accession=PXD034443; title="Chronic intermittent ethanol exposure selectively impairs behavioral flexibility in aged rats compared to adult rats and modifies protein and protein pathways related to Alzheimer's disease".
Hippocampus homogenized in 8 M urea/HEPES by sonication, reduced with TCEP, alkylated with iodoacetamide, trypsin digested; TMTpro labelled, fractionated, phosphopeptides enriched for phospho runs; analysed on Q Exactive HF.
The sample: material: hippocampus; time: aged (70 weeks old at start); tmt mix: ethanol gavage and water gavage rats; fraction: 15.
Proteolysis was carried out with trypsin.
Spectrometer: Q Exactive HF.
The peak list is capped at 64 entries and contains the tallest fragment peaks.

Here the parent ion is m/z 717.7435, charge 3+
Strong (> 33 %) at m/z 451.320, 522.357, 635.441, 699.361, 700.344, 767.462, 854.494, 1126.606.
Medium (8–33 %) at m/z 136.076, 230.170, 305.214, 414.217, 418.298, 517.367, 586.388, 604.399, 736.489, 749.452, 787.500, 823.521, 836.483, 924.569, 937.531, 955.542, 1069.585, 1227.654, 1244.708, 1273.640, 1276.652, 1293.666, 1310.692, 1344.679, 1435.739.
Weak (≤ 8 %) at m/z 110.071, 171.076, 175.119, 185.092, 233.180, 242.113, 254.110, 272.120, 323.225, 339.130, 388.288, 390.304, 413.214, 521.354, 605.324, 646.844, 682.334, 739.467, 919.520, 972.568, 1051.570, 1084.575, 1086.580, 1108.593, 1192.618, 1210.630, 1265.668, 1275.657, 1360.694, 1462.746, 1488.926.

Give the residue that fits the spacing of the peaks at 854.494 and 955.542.
The gap amounts to 101.048; the matching residue is threonine (T) at residue mass 101.048.

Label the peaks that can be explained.
136.076 -> imm. Y, 305.214 -> whole tag, 390.304 -> a1, 418.298 -> b1, 451.320 -> y1, 517.367 -> b2, 522.357 -> y2, 586.388 -> b3-H2O, 604.399 -> b3, 635.441 -> y3, 736.489 -> y4, 739.467 -> a4, 749.452 -> b4-H2O, 767.462 -> b4, 823.521 -> y5, 836.483 -> b5-H2O, 854.494 -> b5, 924.569 -> y6, 937.531 -> b6-H2O, 955.542 -> b6, 1051.570 -> b7-H2O, 1069.585 -> b7, 1108.593 -> b8-H2O, 1126.606 -> b8, 1210.630 -> b9-NH3, 1227.654 -> b9, 1310.692 -> b10-H2O

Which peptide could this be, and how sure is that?
[TMTpro]-LVSYSTNGTTSTLAK[TMTpro]
Assignment confidence: 99%
Other candidates: none

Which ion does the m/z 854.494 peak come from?
m/z 854.494 represents b5, namely the first 5 residues (LVSYS), charge 1+.

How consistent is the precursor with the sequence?
Calculated m/z: 717.7433; error: +0.3 ppm.